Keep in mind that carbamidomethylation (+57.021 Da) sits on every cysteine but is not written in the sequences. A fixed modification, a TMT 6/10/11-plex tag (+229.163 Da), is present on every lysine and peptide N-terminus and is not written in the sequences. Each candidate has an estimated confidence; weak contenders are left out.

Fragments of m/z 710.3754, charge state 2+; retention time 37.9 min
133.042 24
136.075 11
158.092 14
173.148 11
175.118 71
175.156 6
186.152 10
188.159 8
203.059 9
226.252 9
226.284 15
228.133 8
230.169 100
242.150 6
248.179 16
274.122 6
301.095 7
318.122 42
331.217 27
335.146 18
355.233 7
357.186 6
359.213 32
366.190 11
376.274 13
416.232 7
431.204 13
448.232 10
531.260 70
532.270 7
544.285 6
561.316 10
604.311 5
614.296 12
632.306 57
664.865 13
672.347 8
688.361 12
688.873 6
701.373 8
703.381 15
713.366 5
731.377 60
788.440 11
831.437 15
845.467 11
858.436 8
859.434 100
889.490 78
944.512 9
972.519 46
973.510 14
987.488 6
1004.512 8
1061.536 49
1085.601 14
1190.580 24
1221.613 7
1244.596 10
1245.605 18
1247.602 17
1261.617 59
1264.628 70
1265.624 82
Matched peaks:
133.042 → immonium C(cam)
158.092 → y1-NH3
175.118 → y1
228.133 → internal VQ
230.169 → tag ion
242.150 → internal QL
274.122 → internal LC
318.122 → y2-NH3
331.217 → a1
335.146 → y2
355.233 → internal QLL
359.213 → b1
416.232 → b2
431.204 → y3-NH3
448.232 → y3
531.260 → b3
544.285 → y4-NH3
561.316 → y4
604.311 → a4
614.296 → b4-H2O
632.306 → b4
672.347 → y5-NH3
701.373 → parent-H2O 2+
703.381 → a5
713.366 → b5-H2O
731.377 → b5
788.440 → y6
831.437 → a6
859.434 → b6
889.490 → y7
972.519 → b7
987.488 → y8-NH3
1004.512 → y8
1061.536 → y9
1085.601 → b8
Ranking:
  EGDTVQLLCR (prob. 99%)
Mods: only the fixed ones
Error: -2.0 ppm
Cleavages seen: 9 of 9
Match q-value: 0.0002
Species: Homo sapiens

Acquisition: Species: Homo sapiens. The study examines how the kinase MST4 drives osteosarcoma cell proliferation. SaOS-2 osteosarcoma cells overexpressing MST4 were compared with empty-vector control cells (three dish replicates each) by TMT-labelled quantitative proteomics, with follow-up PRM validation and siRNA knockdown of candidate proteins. Sample details: strain: SaOS-2; material: osteosarcoma cells; tmt mix: MST4 overexpression and empty vector control, three replicates each. Digestion was done with trypsin. Spectra were acquired by HCD fragmentation; the instrument was Orbitrap Fusion.